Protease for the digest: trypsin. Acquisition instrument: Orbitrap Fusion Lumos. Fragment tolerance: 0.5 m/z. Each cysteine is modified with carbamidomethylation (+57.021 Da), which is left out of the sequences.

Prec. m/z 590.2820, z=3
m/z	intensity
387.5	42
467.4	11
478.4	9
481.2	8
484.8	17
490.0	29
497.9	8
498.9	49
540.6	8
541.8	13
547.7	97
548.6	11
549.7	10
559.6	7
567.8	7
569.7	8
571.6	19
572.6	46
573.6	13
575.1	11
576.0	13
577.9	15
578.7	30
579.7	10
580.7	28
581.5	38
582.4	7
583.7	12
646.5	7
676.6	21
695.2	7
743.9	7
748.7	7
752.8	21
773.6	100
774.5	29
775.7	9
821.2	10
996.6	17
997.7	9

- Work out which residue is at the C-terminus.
  Lysine (K)

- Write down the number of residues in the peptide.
  It has 16 residues.

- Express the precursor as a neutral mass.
  Mass (neutral) 1767.824 Da, computed as (m/z − 1.00728) × 3.

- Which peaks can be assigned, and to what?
  - 773.6: y7
- 498.9: b9²⁺
- 387.5: y7²⁺
- 490.0: b9-H2O²⁺
- 774.5: y7+i
- 676.6: y6
- 752.8: y13²⁺
- 571.6: y15³⁺
- 996.6: b9
- 467.4: y8²⁺
- 821.2: y14²⁺
- 997.7: b9+i
- 478.4: y4
- 646.5: b12²⁺

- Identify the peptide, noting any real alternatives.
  {"GAHDKPETCPPTPFSK": 0.99}

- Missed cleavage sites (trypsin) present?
  No, none.

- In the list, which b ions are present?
  b9 and b12.

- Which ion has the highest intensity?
  m/z 773.6 corresponds to y7, i.e. the last 7 residues (PPTPFSK), charge 1+.